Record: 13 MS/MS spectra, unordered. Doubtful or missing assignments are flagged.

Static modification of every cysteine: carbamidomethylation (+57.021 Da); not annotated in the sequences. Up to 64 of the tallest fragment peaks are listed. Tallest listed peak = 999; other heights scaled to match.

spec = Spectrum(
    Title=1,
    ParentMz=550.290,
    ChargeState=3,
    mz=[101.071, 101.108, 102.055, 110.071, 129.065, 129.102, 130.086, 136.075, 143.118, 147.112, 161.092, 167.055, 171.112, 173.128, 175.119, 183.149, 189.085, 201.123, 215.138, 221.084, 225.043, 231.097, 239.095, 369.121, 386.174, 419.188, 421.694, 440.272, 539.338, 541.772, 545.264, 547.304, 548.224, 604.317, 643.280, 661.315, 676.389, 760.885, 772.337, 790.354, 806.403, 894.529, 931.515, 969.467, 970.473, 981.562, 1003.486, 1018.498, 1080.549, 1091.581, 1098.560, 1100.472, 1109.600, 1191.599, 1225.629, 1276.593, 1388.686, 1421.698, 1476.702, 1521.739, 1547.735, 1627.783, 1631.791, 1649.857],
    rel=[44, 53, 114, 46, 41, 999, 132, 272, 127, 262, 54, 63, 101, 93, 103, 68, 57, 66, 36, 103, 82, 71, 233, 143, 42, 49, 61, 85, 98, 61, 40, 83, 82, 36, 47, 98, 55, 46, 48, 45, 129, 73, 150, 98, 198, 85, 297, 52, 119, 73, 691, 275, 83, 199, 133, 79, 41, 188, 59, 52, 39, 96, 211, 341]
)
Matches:
1) KVTEMEGQAKELSAK [probable, 90%]
Calculated monoisotopic mass: 1647.8502 Da; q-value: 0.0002; Protein: Uveal autoantigen with coiled-coil domains and ankyrin repeats (UACA, Q9BZF9); Protein's organism: Homo sapiens; Residues whose order the peaks leave open: T3-E4, M5-E6, G7-K10, E11-A14
Matched peaks: 147.112 -> y1; 547.304 -> y5; 931.515 -> y9; 1191.599 -> y11; 1421.698 -> y13; 760.885 -> y14^2+; 129.102 -> y1-H2O; 130.086 -> y1-NH3; 201.123 -> y2-NH3; 101.108 -> a1; 101.071 -> imm(Q); 102.055 -> imm(E)

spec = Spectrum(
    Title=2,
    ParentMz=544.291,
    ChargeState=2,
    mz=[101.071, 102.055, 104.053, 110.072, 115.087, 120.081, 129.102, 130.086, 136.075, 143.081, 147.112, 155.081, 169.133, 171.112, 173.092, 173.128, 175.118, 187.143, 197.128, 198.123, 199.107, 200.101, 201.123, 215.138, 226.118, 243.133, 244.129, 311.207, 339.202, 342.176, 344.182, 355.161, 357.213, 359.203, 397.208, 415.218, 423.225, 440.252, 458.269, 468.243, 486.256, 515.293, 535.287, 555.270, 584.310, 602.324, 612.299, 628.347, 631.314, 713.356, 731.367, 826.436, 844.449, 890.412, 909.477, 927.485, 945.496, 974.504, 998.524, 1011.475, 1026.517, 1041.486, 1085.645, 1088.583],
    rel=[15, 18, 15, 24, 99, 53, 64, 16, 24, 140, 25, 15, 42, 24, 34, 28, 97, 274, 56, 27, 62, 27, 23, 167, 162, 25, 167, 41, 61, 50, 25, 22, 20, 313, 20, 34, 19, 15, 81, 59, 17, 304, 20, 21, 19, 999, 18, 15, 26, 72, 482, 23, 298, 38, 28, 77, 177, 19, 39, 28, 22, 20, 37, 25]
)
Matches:
1) TIAAELAENR [probable, 90%]
Calculated monoisotopic mass: 1086.5669 Da; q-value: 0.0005; Protein: Myb/SANT-like DNA-binding domain-containing protein 7 (MSANTD7, A0A1W2PQ72); Protein's organism: Homo sapiens; Residues whose order the peaks leave open: T1-I2, L6-N9
Matched peaks: 175.118 -> y1; 602.324 -> y5; 731.367 -> y6; 215.138 -> b2; 357.213 -> b4; 486.256 -> b5; 584.310 -> y5-H2O; 713.356 -> y6-H2O; 197.128 -> b2-H2O; 339.202 -> b4-H2O; 468.243 -> b5-H2O; 187.143 -> a2; 535.287 -> prec-H2O^2+; 115.087 -> internal-AA-CO; 143.081 -> internal-AA; 243.133 -> internal-EL; 102.055 -> imm(E)

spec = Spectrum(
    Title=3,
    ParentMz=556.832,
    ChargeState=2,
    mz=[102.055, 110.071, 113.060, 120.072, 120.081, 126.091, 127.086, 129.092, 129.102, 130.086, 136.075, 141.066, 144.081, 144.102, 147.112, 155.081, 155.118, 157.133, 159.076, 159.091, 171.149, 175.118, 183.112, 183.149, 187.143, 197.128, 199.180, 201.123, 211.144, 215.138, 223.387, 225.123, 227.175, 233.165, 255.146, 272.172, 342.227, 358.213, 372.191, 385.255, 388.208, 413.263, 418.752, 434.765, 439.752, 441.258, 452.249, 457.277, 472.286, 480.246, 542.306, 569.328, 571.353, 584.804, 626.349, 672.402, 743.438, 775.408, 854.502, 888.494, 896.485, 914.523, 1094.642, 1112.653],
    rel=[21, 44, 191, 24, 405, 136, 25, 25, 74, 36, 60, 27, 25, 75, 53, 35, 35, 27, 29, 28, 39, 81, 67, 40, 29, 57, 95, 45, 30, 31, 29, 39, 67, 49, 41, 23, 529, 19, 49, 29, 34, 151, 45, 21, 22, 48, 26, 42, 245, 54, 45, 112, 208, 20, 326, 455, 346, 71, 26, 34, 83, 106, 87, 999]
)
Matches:
1) TVKKNTFFK [likely, 80%]
Matched peaks: 147.112 -> y1; 201.123 -> b2; 571.353 -> b5; 672.402 -> b6; 129.102 -> y1-H2O; 130.086 -> y1-NH3; 183.112 -> b2-H2O; 472.286 -> internal-KKNT; 120.081 -> imm(F)

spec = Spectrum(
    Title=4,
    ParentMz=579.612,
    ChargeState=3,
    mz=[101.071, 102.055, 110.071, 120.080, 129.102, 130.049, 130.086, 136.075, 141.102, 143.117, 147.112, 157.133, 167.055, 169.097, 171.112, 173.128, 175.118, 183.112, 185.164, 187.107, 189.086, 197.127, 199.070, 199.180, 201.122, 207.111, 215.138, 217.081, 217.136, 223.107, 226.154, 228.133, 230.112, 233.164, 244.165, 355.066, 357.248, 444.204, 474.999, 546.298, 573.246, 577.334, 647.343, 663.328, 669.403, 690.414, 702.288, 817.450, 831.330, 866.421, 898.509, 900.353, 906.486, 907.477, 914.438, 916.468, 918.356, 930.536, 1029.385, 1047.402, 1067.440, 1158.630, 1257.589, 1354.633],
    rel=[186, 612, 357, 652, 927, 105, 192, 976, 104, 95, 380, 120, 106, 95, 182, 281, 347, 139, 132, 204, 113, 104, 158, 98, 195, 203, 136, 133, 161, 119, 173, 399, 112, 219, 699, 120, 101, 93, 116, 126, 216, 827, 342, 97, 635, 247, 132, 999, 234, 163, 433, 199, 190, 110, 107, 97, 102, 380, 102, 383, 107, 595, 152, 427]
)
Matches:
1) KDAEEEESELGYIPK [confident, 99%]
Calculated monoisotopic mass: 1735.8152 Da; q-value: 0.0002; Protein: YLP motif-containing protein 1 (YLPM1, P49750); Protein's organism: Homo sapiens; Residues whose order the peaks leave open: K1-E4, G11-Y12
Matched peaks: 147.112 -> y1; 244.165 -> y2; 357.248 -> y3; 577.334 -> y5; 690.414 -> y6; 906.486 -> y8; 444.204 -> b4; 573.246 -> b5; 702.288 -> b6; 831.330 -> b7; 918.356 -> b8; 1047.402 -> b9; 129.102 -> y1-H2O; 130.086 -> y1-NH3; 226.154 -> y2-H2O; 900.353 -> b8-H2O; 1029.385 -> b9-H2O; 102.055 -> imm(E); 136.075 -> imm(Y)

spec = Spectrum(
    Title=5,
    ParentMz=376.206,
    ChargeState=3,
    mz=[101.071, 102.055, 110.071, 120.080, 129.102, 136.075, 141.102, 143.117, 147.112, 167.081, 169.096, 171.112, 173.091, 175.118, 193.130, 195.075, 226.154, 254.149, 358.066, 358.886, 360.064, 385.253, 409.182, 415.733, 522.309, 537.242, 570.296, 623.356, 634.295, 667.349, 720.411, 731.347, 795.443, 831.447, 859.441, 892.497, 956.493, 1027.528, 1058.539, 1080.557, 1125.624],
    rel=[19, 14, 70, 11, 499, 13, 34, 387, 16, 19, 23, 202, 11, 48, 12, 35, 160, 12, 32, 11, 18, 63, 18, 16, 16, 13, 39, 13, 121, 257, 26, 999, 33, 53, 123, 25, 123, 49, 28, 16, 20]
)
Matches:
1) VAPKPPQM(+15.99)SR [confident, 99%]
Calculated monoisotopic mass: 1125.5965 Da; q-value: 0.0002; Protein: Stromal interaction molecule 1 (STIM1, Q13586); Protein's organism: Homo sapiens; Residues whose order the peaks leave open: M8-S9
Matched peaks: 175.118 -> y1; 409.182 -> y3; 537.242 -> y4; 634.295 -> y5; 731.347 -> y6; 859.441 -> y7; 956.493 -> y8; 1027.528 -> y9; 171.112 -> b2; 570.296 -> y5-CH4SO; 667.349 -> y6-CH4SO; 795.443 -> y7-CH4SO; 892.497 -> y8-CH4SO; 143.117 -> a2; 141.102 -> internal-AP-CO; 169.096 -> internal-AP; 226.154 -> internal-PK; 101.071 -> imm(Q)

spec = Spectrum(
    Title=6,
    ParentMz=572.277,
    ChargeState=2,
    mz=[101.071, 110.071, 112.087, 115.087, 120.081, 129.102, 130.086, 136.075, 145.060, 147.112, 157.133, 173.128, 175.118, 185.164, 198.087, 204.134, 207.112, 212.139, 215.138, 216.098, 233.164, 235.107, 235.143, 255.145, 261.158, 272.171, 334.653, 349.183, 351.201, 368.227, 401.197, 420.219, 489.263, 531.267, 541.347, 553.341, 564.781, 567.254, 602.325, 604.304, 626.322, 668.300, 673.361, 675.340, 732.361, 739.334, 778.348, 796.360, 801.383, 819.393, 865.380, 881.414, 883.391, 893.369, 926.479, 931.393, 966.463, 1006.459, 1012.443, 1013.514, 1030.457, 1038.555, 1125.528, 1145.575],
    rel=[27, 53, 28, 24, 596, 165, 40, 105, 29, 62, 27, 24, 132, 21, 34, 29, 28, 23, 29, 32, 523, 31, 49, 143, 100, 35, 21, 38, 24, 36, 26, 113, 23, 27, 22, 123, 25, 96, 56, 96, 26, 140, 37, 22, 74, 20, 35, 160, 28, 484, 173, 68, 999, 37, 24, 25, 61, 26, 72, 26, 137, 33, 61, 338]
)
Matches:
1) LFSGATM(+15.99)ASSR [confident, 99%]
Calculated monoisotopic mass: 1142.5390 Da; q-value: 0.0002; Protein: Mitochondrial dicarboxylate carrier (SLC25A10, Q9UBX3); Protein's organism: Homo sapiens; Residues whose order the peaks leave open: none
Matched peaks: 175.118 -> y1; 349.183 -> y3; 420.219 -> y4; 567.254 -> y5; 668.300 -> y6; 334.653 -> y6^2+; 739.334 -> y7; 796.360 -> y8; 883.391 -> y9; 1030.457 -> y10; 261.158 -> b2; 604.304 -> y6-CH4SO; 675.340 -> y7-CH4SO; 732.361 -> y8-CH4SO; 778.348 -> y8-H2O; 819.393 -> y9-CH4SO; 865.380 -> y9-H2O; 966.463 -> y10-CH4SO; 1012.443 -> y10-H2O; 233.164 -> a2; 145.060 -> internal-SG; 198.087 -> internal-SGA-H2O; 207.112 -> internal-FS-CO; 216.098 -> internal-SGA; 235.107 -> internal-FS; 112.087 -> imm(R-NH3); 120.081 -> imm(F)

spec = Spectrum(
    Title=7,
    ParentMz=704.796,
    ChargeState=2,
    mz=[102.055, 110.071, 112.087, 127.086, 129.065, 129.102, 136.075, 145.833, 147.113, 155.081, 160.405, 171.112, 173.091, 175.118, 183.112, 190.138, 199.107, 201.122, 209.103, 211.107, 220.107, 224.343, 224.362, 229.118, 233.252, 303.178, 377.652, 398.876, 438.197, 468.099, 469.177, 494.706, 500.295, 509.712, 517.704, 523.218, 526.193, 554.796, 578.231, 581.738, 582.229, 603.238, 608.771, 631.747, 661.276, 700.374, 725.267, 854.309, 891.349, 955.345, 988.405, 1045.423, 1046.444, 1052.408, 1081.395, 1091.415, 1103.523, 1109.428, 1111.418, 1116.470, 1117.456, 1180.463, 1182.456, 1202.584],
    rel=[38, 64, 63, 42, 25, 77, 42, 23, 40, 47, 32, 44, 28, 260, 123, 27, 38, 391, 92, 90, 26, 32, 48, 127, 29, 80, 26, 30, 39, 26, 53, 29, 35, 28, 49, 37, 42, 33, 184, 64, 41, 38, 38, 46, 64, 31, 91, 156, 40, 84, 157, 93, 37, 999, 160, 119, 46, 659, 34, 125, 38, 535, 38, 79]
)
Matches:
1) EVAGPTEM(+15.99)CDQR [confident, 99%]
Calculated monoisotopic mass: 1407.5759 Da; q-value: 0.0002; Protein: Utrophin (UTRN, P46939); Protein's organism: Homo sapiens; Residues whose order the peaks leave open: E1-V2, P5-T6, C9-D10
Matched peaks: 175.118 -> y1; 303.178 -> y2; 578.231 -> y4; 725.267 -> y5; 854.309 -> y6; 1052.408 -> y8; 1109.428 -> y9; 1180.463 -> y10; 229.118 -> b2; 469.177 -> y7-H2O^2+; 988.405 -> y8-CH4SO; 517.704 -> y8-H2O^2+; 1091.415 -> y9-H2O; 1116.470 -> y10-CH4SO; 582.229 -> y10-NH3^2+; 211.107 -> b2-H2O; 102.055 -> a1; 201.122 -> a2; 127.086 -> internal-GP-CO; 129.065 -> internal-AG; 155.081 -> internal-GP; 171.112 -> internal-VA; 199.107 -> internal-PT; 112.087 -> imm(R-NH3)

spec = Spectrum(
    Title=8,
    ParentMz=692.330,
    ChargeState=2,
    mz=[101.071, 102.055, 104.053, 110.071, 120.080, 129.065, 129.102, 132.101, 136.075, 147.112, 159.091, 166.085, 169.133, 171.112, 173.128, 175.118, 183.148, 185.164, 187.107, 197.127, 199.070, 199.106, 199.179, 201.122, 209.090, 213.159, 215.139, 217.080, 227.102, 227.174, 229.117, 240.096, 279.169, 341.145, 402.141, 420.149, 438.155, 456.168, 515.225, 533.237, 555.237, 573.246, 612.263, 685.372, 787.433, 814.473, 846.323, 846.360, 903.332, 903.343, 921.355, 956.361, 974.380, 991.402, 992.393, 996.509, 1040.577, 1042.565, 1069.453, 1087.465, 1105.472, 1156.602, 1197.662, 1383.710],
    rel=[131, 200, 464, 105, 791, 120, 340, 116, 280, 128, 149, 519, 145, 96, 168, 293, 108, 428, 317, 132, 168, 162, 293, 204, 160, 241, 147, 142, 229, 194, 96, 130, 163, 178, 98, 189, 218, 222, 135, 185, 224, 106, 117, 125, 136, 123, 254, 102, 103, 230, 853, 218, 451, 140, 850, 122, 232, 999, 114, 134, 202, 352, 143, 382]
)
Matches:
1) EQSEVGSM(+15.99)GALLF [probable, 90%]
Calculated monoisotopic mass: 1382.6388 Da; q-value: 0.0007; Protein: Protein transport protein Sec61 subunit alpha isoform 1 (SEC61A1, P61619); Protein's organism: Homo sapiens; Residues whose order the peaks leave open: E1-V5, G6-G9
Matched peaks: 166.085 -> y1; 279.169 -> y2; 573.246 -> b5; 921.355 -> b9; 992.393 -> b10; 1105.472 -> b11; 240.096 -> b2-H2O; 456.168 -> b4-H2O; 555.237 -> b5-H2O; 612.263 -> b6-H2O; 846.323 -> b8-H2O; 903.343 -> b9-H2O; 974.380 -> b10-H2O; 1087.465 -> b11-H2O; 102.055 -> a1; 101.071 -> imm(Q); 104.053 -> imm(M); 120.080 -> imm(F)

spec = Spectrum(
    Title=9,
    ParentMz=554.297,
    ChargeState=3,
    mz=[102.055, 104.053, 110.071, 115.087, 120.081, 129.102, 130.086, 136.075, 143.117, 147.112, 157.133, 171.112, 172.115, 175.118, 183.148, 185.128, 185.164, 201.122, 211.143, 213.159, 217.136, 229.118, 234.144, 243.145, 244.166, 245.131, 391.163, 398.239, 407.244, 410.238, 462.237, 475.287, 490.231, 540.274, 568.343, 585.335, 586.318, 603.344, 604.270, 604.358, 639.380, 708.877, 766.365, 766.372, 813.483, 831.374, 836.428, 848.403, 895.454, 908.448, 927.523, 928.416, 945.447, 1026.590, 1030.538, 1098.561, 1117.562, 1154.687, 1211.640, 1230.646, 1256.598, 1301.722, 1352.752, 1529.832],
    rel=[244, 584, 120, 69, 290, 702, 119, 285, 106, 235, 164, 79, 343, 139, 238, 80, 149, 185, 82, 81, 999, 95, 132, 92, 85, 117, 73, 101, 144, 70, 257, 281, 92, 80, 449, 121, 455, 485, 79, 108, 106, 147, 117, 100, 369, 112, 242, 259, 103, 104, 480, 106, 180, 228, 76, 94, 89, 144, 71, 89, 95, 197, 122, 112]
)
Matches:
1) MLDM(+15.99)KVNPIQGLASK [confident, 99%]
Calculated monoisotopic mass: 1659.8688 Da; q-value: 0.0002; Protein: Cytochrome c oxidase subunit 4 isoform 1, mitochondrial (COX4I1, P13073); Protein's organism: Homo sapiens; Residues whose order the peaks leave open: G11-A13
Matched peaks: 147.112 -> y1; 234.144 -> y2; 475.287 -> y5; 603.344 -> y6; 813.483 -> y8; 407.244 -> y8^2+; 927.523 -> y9; 1026.590 -> y10; 1154.687 -> y11; 1301.722 -> y12; 708.877 -> y13^2+; 1529.832 -> y14; 245.131 -> b2; 848.403 -> b7; 945.447 -> b8; 129.102 -> y1-H2O; 130.086 -> y1-NH3; 201.122 -> y4-NH3^2+; 585.335 -> y6-H2O; 586.318 -> y6-NH3; 398.239 -> y8-H2O^2+; 1352.752 -> y13-CH4SO; 831.374 -> b7-NH3; 928.416 -> b8-NH3; 217.136 -> a2; 143.117 -> internal-GL-CO; 157.133 -> internal-LA-CO; 171.112 -> internal-GL; 183.148 -> internal-PI-CO; 185.128 -> internal-LA; 211.143 -> internal-PI; 229.118 -> internal-LD; 391.163 -> internal-DM(+15.99)K; 490.231 -> internal-DM(+15.99)KV; 104.053 -> imm(M)

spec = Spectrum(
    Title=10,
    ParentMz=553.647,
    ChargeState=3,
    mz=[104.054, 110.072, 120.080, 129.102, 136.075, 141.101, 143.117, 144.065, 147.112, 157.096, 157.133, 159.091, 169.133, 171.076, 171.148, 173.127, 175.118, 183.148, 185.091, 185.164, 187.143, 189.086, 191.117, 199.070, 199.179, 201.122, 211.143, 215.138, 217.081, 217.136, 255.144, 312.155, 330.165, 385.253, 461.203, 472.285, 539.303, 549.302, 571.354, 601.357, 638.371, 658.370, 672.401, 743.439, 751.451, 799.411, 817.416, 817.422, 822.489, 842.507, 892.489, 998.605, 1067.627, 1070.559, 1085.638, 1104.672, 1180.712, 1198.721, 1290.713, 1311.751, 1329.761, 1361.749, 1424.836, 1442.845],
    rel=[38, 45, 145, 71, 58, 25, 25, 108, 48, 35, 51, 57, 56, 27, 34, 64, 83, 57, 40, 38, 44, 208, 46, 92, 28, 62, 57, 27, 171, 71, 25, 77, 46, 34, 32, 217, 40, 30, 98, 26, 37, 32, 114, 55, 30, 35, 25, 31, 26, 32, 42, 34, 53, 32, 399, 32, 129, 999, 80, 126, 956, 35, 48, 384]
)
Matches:
1) SPIAPEELALVHNLR [probable, 90%]
Calculated monoisotopic mass: 1657.9152 Da; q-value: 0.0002; Protein: Small ribosomal subunit protein mS29 (DAP3, P51398); Protein's organism: Homo sapiens; Residues whose order the peaks leave open: S1-P2, P5-L8, H12-L14
Matched peaks: 175.118 -> y1; 539.303 -> y4; 638.371 -> y5; 751.451 -> y6; 822.489 -> y7; 1290.713 -> y11; 1361.749 -> y12; 185.091 -> b2; 157.096 -> a2; 110.072 -> imm(H)

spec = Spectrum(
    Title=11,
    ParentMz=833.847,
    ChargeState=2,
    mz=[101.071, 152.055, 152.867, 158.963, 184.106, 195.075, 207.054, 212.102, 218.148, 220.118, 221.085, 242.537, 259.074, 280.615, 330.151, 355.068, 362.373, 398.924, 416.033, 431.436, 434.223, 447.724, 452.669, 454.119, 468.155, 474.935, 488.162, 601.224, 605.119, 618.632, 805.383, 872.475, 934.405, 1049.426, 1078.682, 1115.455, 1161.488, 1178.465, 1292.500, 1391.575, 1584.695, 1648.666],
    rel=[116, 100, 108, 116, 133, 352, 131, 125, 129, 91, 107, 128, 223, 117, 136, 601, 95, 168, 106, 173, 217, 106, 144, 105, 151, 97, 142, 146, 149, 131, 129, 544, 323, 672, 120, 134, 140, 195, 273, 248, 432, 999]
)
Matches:
1) QM(+15.99)VNEDEENQDTAK [confident, 99%]
Calculated monoisotopic mass: 1665.6788 Da; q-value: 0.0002; Protein: Nexilin (NEXN, Q0ZGT2); Protein's organism: Homo sapiens; Residues whose order the peaks leave open: Q1-M2, E7-Q10, D11-T12, A13-K14
Matched peaks: 218.148 -> y2; 434.223 -> y4; 934.405 -> y8; 1049.426 -> y9; 1178.465 -> y10; 1292.500 -> y11; 1391.575 -> y12; 212.102 -> b2-CH4SO; 259.074 -> b2-NH3; 601.224 -> b5-NH3; 101.071 -> a1

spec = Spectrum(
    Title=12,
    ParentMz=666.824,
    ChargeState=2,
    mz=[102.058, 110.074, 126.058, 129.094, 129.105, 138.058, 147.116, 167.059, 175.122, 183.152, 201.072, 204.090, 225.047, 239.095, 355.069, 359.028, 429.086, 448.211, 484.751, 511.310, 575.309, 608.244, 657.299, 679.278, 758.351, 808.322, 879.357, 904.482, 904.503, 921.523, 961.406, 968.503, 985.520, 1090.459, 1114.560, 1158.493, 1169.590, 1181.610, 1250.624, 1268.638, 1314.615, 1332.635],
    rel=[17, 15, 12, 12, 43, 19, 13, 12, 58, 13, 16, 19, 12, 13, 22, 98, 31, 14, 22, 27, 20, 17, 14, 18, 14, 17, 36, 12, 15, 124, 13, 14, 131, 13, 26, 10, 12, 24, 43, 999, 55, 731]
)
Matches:
1) MSEPIAEPM(+15.99)RR [probable, 90%]
Calculated monoisotopic mass: 1331.6326 Da; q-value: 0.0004; Protein: Hormone-sensitive lipase (LIPE, Q05469); Protein's organism: Homo sapiens; Residues whose order the peaks leave open: M1-S2, P4-E7, P8-R10
Matched peaks: 175.122 -> y1; 575.309 -> y4; 985.520 -> y8; 1114.560 -> y9; 758.351 -> b7; 511.310 -> y4-CH4SO; 921.523 -> y8-CH4SO; 968.503 -> y8-NH3; 484.751 -> y8-NH3^2+; 201.072 -> b2-H2O; 1332.635 -> prec

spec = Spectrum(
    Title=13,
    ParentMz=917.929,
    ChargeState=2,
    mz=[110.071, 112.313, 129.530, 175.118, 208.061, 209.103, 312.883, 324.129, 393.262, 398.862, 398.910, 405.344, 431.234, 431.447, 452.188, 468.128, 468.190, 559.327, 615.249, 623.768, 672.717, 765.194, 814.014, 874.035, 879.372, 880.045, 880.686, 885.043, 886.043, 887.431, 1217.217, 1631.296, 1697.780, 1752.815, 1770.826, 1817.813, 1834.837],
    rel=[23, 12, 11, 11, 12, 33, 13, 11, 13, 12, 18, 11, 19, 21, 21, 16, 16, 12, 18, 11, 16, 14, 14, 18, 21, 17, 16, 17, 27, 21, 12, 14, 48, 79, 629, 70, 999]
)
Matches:
1) HADQYKEQM(+15.99)EKANAR [probable, 90%]
Calculated monoisotopic mass: 1833.8428 Da; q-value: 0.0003; Protein: Myosin-10 (MYH10, P35580); Protein's organism: Homo sapiens; Residues whose order the peaks leave open: K6-E10, A12-A14
Matched peaks: 175.118 -> y1; 431.234 -> y4; 559.327 -> y5; 1697.780 -> y14; 209.103 -> b2; 324.129 -> b3; 452.188 -> b4; 615.249 -> b5; 1834.837 -> prec; 110.071 -> imm(H)

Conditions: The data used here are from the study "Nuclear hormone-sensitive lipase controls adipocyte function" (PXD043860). Species sampled: Homo sapiens. Digestion was done with trypsin. The measurements were made on Q Exactive. Processing: isotope clusters collapsed and converted to charge 1; other peaks left as measured.